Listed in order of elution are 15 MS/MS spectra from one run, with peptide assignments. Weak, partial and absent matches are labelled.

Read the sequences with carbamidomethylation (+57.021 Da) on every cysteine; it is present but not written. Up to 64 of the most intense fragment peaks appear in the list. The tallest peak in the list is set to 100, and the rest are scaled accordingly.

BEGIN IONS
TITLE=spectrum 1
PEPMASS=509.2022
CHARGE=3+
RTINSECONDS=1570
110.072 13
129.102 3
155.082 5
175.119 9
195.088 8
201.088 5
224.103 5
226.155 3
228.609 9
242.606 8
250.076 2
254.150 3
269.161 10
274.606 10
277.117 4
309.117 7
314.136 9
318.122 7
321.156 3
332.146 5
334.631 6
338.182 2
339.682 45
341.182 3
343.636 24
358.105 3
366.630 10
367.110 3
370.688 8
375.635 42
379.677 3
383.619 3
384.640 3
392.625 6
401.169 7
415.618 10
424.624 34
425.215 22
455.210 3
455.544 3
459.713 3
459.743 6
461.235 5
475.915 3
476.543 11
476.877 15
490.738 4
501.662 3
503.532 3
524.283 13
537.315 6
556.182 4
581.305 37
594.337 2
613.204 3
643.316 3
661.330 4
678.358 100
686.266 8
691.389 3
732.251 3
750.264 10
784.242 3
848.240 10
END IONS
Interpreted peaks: nothing assigned
Suggested sequence: no peptide assigned

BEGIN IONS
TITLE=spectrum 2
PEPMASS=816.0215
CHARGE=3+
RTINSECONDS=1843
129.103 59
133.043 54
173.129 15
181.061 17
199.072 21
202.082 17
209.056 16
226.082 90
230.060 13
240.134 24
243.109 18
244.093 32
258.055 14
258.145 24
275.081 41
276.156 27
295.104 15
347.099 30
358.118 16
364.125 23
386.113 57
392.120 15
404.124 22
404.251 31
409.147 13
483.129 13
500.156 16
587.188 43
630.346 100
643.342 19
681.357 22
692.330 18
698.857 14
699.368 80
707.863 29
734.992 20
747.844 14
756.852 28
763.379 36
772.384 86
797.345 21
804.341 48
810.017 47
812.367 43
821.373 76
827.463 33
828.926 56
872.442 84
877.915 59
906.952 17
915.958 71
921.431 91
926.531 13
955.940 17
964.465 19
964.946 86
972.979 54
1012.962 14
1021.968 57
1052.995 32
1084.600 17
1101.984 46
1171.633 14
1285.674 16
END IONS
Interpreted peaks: y2 +EK (276.156), y3 +K (404.251), y5 +PE (630.346), y6 +S(+79.97) (797.345), y12++ (692.330), y13++ +E (756.852), y14++ +E (821.373), y15++ +I (877.915), y16++ +S (921.431), y17++ +S (964.946), y18++ +N (1021.968), y19++ +C (1101.984), y19+++ (734.992), b2 +EN (244.093), b3 +C (404.124), y1-H2O (129.103), y2-H2O (258.145), y6-H3PO4 (699.368), y7-H3PO4 (827.463), y8-H3PO4 (926.531), y10-H3PO4 (1084.600), y11-H3PO4 (1171.633), y12-H3PO4 (1285.674), y12-H3PO4++ (643.342), y13-H3PO4++ (707.863), y13-H2O++ (747.844), y14-H3PO4++ (772.384), y14-H2O++ (812.367), y15-H3PO4++ (828.926), y16-H3PO4++ (872.442), y17-H3PO4++ (915.958), y17-H2O++ (955.940), y18-H3PO4++ (972.979), y18-H2O++ (1012.962), y19-H3PO4++ (1052.995), b2-H2O (226.082), b3-H2O (386.113), b4-H2O (500.156), b5-H2O (587.188), precursor-H2O+++ (810.017), int(NS) (202.082), int(NC) (275.081), immonium C(cam) (133.043)
Suggested sequence: ENCNSSIEENSGTVKS(+79.97)PEKEK
Estimated probability: 99%
Runners-up: none close
Intensity explained: 82%

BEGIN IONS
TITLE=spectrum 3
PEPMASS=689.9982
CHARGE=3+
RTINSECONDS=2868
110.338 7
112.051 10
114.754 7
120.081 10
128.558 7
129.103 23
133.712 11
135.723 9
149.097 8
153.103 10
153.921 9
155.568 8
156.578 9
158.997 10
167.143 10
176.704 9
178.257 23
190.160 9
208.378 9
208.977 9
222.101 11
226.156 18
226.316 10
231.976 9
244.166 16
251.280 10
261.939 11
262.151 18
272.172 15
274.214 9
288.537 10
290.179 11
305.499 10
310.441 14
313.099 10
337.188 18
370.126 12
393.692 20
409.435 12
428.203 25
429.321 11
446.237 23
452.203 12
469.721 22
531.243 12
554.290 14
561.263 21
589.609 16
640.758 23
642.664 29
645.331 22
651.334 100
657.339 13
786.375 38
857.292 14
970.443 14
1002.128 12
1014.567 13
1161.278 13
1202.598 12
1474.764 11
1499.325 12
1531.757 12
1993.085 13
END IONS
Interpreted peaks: y2 +PR (272.172), y4 +SS (446.237), y5 +D (561.263), y7 +PQ (786.375), y7++ (393.692), y17++ (970.443), b2 +KP (226.156), b9 (1014.567), y8-H3PO4++ (428.203), b3-H2O (337.188), precursor-H3PO4+++ (657.339), immonium F (120.081)
Suggested sequence: KPEKPLFSSTS(+79.97)PQDSSPR
Estimated probability: 80%
Runners-up: none close

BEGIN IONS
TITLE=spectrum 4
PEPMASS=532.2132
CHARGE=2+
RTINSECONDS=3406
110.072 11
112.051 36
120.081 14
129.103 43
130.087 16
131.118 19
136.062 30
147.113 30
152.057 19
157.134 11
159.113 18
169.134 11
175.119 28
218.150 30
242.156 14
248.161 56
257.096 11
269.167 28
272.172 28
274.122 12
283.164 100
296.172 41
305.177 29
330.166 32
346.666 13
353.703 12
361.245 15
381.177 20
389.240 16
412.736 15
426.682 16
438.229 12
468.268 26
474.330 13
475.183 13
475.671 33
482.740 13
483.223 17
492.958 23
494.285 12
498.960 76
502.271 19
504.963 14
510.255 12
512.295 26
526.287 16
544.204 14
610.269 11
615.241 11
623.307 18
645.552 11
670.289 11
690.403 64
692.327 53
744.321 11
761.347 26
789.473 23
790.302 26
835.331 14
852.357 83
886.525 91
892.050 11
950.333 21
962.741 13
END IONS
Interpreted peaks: y1 +K (147.113), y2 +A (218.150), y5 +FEE (623.307), y6 +S(+79.97) (790.302), y7 +C (950.333), y7++ (475.671), b2 +IC (274.122), y1-H2O (129.103), y1-NH3 (130.087), y3-NH3 (330.166), y6-H3PO4 (692.327), y6-H3PO4++ (346.666), y7-H3PO4 (852.357), y7-H3PO4++ (426.682), precursor-H3PO4++ (483.223), immonium F (120.081)
Suggested sequence: ICS(+79.97)FEEAK
Estimated probability: 90%
Runners-up: none close
Intensity explained: 28%

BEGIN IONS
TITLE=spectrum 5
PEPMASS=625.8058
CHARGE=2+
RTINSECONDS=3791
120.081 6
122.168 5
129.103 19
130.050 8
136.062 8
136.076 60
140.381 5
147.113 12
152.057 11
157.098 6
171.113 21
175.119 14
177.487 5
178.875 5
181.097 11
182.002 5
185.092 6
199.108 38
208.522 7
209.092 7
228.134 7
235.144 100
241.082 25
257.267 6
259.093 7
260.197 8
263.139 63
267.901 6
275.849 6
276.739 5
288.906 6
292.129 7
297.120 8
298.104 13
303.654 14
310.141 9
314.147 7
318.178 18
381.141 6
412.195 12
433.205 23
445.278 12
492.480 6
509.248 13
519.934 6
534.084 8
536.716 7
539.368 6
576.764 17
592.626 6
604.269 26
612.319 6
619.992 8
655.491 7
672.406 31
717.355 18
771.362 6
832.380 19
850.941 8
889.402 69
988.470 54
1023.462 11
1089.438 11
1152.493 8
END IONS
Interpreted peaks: nothing assigned
Suggested sequence: no reliable match

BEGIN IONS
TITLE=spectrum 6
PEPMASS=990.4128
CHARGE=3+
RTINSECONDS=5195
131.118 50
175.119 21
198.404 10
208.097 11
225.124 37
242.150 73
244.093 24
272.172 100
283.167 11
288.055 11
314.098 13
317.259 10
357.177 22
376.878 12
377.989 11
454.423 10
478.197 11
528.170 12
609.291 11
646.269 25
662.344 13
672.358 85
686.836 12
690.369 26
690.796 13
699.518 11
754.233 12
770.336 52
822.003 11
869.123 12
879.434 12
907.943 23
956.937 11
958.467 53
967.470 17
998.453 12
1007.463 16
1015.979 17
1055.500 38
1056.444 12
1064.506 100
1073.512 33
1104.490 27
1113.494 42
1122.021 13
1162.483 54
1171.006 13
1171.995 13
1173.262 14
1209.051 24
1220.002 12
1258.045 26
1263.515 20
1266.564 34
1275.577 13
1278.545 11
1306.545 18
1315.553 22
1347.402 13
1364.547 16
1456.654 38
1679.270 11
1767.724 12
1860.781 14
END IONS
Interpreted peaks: y1 +R (175.119), y2 +P (272.172), y6 (770.336), y11++ (690.796), y18++ (1056.444), y20++ +PD (1162.483), y21++ +D (1220.002), y22++ +S (1263.515), y24++ +DS (1364.547), b2 +LQ (242.150), b3 +D (357.177), b6 +SSD (646.269), y6-H3PO4 (672.358), y17-H3PO4++ (956.937), y18-H3PO4++ (1007.463), y20-H3PO4++ (1113.494), y21-H3PO4++ (1171.006), y23-H3PO4++ (1258.045), y24-H3PO4++ (1315.553), b2-NH3 (225.124), int(QD) (244.093)
Suggested sequence: LQDSSDPDTGSEEEVSSRLS(+79.97)PPHS(+79.97)PR
Estimated probability: 70%
Runners-up: LQDSSDPDTGSEEEVS(+79.97)SRLSPPHS(+79.97)PR [10%]; LQDSSDPDTGSEEEVSS(+79.97)RLSPPHS(+79.97)PR [10%]
The doubt is over which residue is modified.

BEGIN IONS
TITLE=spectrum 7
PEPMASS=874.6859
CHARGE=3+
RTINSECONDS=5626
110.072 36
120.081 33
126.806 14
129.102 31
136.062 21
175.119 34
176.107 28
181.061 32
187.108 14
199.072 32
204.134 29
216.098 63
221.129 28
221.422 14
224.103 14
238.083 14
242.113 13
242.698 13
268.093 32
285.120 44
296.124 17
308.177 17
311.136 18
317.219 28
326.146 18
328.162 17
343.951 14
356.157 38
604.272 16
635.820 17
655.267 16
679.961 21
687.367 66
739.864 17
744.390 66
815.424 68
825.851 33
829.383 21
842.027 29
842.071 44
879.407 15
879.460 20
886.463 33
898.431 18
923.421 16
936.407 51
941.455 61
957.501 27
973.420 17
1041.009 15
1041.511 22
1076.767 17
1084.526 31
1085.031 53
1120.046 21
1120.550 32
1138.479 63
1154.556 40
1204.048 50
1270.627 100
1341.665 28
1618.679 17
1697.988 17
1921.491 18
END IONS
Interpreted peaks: nothing assigned
Suggested sequence: unassigned

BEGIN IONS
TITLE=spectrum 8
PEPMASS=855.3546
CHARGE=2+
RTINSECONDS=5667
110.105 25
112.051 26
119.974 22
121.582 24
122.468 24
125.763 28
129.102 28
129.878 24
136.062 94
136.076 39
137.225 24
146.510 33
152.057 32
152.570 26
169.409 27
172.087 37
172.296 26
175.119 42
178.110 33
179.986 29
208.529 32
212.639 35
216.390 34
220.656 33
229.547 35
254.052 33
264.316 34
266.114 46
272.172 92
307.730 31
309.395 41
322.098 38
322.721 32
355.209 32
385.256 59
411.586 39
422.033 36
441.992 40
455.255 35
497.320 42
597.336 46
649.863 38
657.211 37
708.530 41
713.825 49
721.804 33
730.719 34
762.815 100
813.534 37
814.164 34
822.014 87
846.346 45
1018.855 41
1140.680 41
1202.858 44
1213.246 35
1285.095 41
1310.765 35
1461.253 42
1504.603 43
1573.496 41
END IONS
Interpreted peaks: nothing assigned
Suggested sequence: unknown

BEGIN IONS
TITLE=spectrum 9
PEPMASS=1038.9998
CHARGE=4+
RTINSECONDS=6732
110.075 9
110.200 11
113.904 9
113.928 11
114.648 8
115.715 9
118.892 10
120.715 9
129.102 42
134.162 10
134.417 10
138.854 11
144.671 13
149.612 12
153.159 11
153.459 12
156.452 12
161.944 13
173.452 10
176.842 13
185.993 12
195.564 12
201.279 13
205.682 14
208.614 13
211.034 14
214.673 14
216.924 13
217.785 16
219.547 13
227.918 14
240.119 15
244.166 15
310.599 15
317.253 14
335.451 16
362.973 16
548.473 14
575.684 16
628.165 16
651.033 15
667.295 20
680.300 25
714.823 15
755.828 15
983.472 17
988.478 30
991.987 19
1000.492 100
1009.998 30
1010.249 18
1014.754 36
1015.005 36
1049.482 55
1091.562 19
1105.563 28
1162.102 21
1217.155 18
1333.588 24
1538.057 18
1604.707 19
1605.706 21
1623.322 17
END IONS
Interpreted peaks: y2 +PK (244.166), y6 (680.300), y12 (1333.588), y12++ (667.295), y15 +PSS (1604.707), b19++ (1049.482), y1-H2O (129.102), b9-H3PO4 (988.478), b19-H3PO4++ (1000.492), b21-H3PO4++ (1105.563), b22-H3PO4++ (1162.102), y15 isotope (1605.706)
Suggested sequence: APSHRPCLS(+79.97)PTRPTLGSSDPLIKPSSPAVCPEPATS(+79.97)PK
Estimated probability: 35%
Runners-up: APS(+79.97)HRPCLSPTRPTLGSSDPLIKPSSPAVCPEPATS(+79.97)PK [10%]
The doubt is over which residue is modified.

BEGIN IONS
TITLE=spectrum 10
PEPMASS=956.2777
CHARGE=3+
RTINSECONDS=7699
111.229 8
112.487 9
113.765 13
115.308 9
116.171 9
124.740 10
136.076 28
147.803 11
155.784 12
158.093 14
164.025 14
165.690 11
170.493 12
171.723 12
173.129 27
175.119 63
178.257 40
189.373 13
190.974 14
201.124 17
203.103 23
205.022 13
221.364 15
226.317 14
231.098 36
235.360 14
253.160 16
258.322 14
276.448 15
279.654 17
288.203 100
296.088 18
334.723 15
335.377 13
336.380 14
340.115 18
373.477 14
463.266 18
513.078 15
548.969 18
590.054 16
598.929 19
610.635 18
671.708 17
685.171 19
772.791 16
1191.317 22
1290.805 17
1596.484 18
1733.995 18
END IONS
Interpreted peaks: nothing assigned
Suggested sequence: no reliable match

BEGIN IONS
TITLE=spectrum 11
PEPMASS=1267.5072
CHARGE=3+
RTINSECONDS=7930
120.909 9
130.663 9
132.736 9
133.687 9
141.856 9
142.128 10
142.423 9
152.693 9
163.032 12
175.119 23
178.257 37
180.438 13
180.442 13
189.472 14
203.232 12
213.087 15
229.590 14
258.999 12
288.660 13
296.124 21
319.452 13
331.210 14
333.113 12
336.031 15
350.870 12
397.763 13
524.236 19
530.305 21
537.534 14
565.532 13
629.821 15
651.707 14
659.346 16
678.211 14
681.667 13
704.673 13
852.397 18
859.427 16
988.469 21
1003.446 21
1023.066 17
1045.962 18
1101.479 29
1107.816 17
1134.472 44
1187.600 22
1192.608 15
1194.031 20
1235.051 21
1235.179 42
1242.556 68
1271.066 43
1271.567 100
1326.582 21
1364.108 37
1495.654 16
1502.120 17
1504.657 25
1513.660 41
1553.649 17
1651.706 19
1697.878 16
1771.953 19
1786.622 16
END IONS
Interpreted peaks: y1 +R (175.119), y3 +GV (331.210), y5 +AQ (530.305), y6 +E (659.346), y8 +EA (859.427), y9 +E (988.469), y11 +AK (1187.600), y12++ +A (629.821), y22++ (1194.031), y23++ +P (1242.556), y24++ +G (1271.066), y20-NH3++ (1101.479), y25-NH3++ (1326.582), y29-NH3++ (1504.657), b6-H3PO4 (678.211), int(PPAEE) (524.236), y24++ isotope (1271.567)
Suggested sequence: NST(+79.97)PS(+79.97)EPDSGQGPPAEEEEGEEEAAKEEAEAQGVR
Estimated probability: 30%
Runners-up: NS(+79.97)T(+79.97)PSEPDSGQGPPAEEEEGEEEAAKEEAEAQGVR [20%]; NS(+79.97)TPS(+79.97)EPDSGQGPPAEEEEGEEEAAKEEAEAQGVR [15%]; NST(+79.97)PSEPDS(+79.97)GQGPPAEEEEGEEEAAKEEAEAQGVR [10%]
The doubt is over which residue is modified.

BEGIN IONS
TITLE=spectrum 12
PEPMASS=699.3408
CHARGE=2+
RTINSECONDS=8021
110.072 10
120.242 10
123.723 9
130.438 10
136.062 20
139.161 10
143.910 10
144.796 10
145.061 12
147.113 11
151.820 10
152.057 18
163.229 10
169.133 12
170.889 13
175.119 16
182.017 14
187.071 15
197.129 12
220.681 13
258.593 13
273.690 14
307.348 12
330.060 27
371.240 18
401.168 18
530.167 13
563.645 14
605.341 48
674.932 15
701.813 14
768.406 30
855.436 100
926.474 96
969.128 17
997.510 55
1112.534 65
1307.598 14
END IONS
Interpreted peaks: nothing assigned
Suggested sequence: no reliable match

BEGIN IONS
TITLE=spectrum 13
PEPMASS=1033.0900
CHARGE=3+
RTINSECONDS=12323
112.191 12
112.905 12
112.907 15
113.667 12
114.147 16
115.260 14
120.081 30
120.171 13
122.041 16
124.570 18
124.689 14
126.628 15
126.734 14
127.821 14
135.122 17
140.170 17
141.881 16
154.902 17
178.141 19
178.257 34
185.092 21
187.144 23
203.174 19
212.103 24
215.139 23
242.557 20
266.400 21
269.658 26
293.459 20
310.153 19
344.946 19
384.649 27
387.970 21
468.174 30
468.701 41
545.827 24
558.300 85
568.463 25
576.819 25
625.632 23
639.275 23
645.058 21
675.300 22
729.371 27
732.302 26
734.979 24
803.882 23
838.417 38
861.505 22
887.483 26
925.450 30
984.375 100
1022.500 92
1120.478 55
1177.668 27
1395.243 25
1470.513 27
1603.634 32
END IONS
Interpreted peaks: y6 (558.300), y9++ +PNS(+79.97) (468.701), y11 +PS (1120.478), b2 +TI (215.139), b8 (984.375), y9-H3PO4 (838.417), y10-H3PO4 (925.450), y11-H3PO4 (1022.500), a2 (187.144), immonium F (120.081)
Suggested sequence: TIS(+79.97)IDENMEPSPTGDFYPSPNS(+79.97)PAAGSR
Estimated probability: 35%
Runners-up: TISIDENMEPS(+79.97)PTGDFYPSPNS(+79.97)PAAGSR [15%]
The doubt is over which residue is modified.

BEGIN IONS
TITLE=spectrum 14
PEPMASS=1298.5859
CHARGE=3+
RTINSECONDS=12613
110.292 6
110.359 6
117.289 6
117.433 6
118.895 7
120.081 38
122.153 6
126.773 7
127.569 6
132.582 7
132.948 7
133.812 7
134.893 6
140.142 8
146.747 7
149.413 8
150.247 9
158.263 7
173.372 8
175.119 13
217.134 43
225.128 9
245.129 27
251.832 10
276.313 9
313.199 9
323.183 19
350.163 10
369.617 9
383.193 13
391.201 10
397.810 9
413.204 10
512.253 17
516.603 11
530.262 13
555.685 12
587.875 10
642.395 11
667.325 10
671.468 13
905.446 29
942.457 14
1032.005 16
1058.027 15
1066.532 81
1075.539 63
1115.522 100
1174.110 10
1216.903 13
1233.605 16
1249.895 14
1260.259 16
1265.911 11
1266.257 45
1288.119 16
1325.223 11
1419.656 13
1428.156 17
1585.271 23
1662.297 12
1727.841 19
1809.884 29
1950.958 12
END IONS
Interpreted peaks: y1 +R (175.119), y18 (1809.884), y18++ (905.446), y21++ +PRS(+79.97) (1115.522), b2 +FP (245.129), b5 +PST (530.262), b9 (942.457), y21-H3PO4++ (1066.532), b5-H2O (512.253), a2 (217.134), int(PPST) (383.193), int(PSEV) (413.204), immonium F (120.081)
Suggested sequence: FPPSTPSEVLS(+79.97)PTEDPRS(+79.97)PPACSSSSSSLFSAVVAR
Estimated probability: 35%
Runners-up: FPPSTPSEVLS(+79.97)PTEDPRSPPACSSSSSSLFS(+79.97)AVVAR [5%]
The doubt is over which residue is modified.

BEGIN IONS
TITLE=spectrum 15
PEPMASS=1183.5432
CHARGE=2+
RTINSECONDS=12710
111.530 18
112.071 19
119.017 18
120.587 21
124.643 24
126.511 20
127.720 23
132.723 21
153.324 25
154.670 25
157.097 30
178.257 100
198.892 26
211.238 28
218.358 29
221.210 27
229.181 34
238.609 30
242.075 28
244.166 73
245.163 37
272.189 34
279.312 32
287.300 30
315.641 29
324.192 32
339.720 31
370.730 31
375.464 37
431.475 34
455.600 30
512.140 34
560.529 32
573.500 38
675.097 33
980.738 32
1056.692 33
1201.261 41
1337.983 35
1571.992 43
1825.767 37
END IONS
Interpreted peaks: nothing assigned
Suggested sequence: not identified

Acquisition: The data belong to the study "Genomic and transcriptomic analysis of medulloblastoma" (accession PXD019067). Organism of origin: Mus musculus. Sample details: material: cerebellar neural progenitor cells (primary culture); extract: phosphopeptides. The sample was digested using trypsin. Analysis was carried out on LTQ Orbitrap Elite.